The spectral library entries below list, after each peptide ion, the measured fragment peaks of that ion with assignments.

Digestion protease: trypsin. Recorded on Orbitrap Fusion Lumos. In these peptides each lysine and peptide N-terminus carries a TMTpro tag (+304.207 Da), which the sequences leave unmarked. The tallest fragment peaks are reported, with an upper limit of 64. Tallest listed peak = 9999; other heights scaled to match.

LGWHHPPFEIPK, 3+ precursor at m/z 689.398
110.07[2264] <imm(H)>
120.08[307] <imm(F)>
217.13[350] <internal PF-CO>
226.82[543]
226.83[199]
230.17[468]
235.12[489] <internal HP>
245.13[486] <internal PF>
247.13[183]
263.11[131]
274.69[145] <y2^2>
277.12[225] <internal FE>
305.21[408] <whole tag>
342.18[718] <internal PPF>
374.17[1616] <internal PFE>
385.74[1004]
388.29[218]
390.30[260] <a1>
391.25[391]
393.25[504]
399.73[734] <b4^2>
418.30[909] <b1>
443.23[1044]
451.32[839] <y1>
454.26[938]
459.26[392] <b5-H2O^2>
468.26[1174] <b5^2>
471.22[3269] <internal PPFE>
475.32[1213] <b2>
487.25[436] <internal PFEI>
516.79[389] <b6^2>
517.81[413] <y6^2>
547.37[665]
548.37[9999] <y2>
556.31[1390] <b7-H2O^2>
565.84[321]
566.34[6699] <y7^2>
584.31[1634] <internal PPFEI>
625.86[310] <y8-H2O^2>
633.40[1363] <a3>
634.87[247] <y8^2>
638.85[251] <b8^2>
661.40[2846] <b3>
661.46[951] <y3>
669.40[287]
703.37[859] <b9^2>
745.91[256]
770.46[2295] <a4>
780.39[275]
790.50[620] <y4>
797.46[331]
798.46[6469] <b4>
891.53[431]
907.52[2442] <a5>
935.52[2883] <b5>
937.57[509] <y5>
956.04[462]
974.55[413]
975.55[503]
976.55[687]
1034.62[921] <y6>
1131.67[1811] <y7>
1405.73[157] <b9>
1751.93[120]
Chance of being right: 0.99

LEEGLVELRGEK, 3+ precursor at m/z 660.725
226.81[632]
226.83[990]
230.17[702]
305.21[412] <whole tag>
367.21[155]
388.29[235]
390.30[275] <a1>
418.30[772] <b1>
451.32[654] <y1>
453.79[2115] <y5^2>
453.83[143]
518.30[145] <y6^2>
547.34[526] <b2>
567.84[125] <y7^2>
580.36[123] <y2>
637.38[1018] <y3>
652.89[866] <y9^2>
654.72[149] <precursor-H2O^3>
672.39[320] <b9^2>
676.38[524] <b3>
717.42[637] <y10^2>
733.40[868] <b4>
751.45[409]
765.43[417] <b11^2>
774.43[819]
776.46[426] <y4-NH3>
781.94[544] <y11^2>
818.49[210] <a5>
838.48[304]
846.49[1017] <b5>
874.50[190]
876.00[1175]
889.54[212] <y5-NH3>
903.51[643]
904.01[909]
910.02[2528]
912.02[5059]
912.52[6237]
913.02[9999]
1018.59[209] <y6-NH3>
1074.60[819] <b7>
1117.65[163] <y7-NH3>
1134.68[135] <y7>
1147.66[157]
1149.66[205]
1188.66[141]
1278.71[166]
1304.78[254] <y9>
1372.71[135]
1373.71[139]
1392.73[135]
1405.74[144]
1407.76[142]
1408.74[151]
1562.87[331] <y11>
1594.87[183]
1595.87[288]
1657.89[533]
1665.90[1643]
1667.91[1153]
1669.92[2257]
1671.92[1497]
1697.91[462]
1700.92[159]
Chance of being right: 0.99

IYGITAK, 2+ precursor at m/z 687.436
136.08[837] <imm(Y)>
226.82[2883]
230.17[3212]
233.19[293]
293.11[456]
304.23[280]
305.21[2921] <whole tag>
352.70[305]
368.24[241]
388.29[691]
390.30[4450] <a1>
418.30[8803] <b1>
434.23[328]
450.32[261]
451.32[4966] <y1>
468.28[296]
505.29[245]
522.36[3093] <y2>
548.37[389]
553.36[408] <a2>
562.35[218]
576.33[277]
579.38[738]
581.36[2786] <b2>
623.40[5207] <y3>
632.37[231]
633.35[710]
638.38[3837] <b3>
650.42[417]
678.43[418] <precursor-H2O^2>
704.39[2913]
723.47[1553] <a4>
736.49[1200] <y4>
751.47[4691] <b4>
765.44[224]
775.45[265]
793.51[3752] <y5>
799.44[294]
801.45[511]
802.45[648]
834.51[425] <b5-H2O>
846.49[414]
852.52[2419] <b5>
867.44[718]
905.54[705] <b6-H2O>
914.54[316]
923.55[1437] <b6>
938.56[226] <y6-H2O>
941.56[511]
956.57[6000] <y6>
996.50[1230]
1014.58[236]
1069.65[1365]
1095.56[280]
1144.70[1885]
1188.72[245]
1194.72[220]
1199.72[250]
1200.72[610]
1201.73[719]
1211.73[326]
1212.73[2950]
1216.74[4508]
1218.74[9999]
Chance of being right: 0.99